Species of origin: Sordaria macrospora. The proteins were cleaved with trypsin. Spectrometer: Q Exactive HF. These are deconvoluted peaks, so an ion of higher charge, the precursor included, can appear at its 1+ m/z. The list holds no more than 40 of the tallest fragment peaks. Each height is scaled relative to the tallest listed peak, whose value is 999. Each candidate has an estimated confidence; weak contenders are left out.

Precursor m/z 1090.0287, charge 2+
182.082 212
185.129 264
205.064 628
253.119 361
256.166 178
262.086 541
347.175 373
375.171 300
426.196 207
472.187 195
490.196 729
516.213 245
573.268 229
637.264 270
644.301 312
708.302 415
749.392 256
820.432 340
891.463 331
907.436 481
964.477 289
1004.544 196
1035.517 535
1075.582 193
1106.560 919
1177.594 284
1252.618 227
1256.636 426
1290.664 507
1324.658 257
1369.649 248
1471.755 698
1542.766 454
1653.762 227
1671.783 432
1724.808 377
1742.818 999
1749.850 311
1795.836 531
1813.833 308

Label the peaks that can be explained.
1742.82 b19
490.20 b5
1471.76 y16
205.06 b2
262.09 b3
1795.84 b20-H2O
907.44 b20 2+
1671.78 b18
708.30 b7
1724.81 b19-H2O
347.18 a4
253.12 y2
644.30 b7-CH4SO
1749.85 b20-CH4SO
1813.83 b20
375.17 b4
637.26 b6
185.13 internal AL
1369.65 b14
573.27 b6-CH4SO
1653.76 b18-H2O
182.08 y1
426.20 b5-CH4SO
472.19 b5-H2O
256.17 internal AAL

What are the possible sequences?
M(ox)GGLDFAGGTPVHISSGAAALAY
Conf.: 99%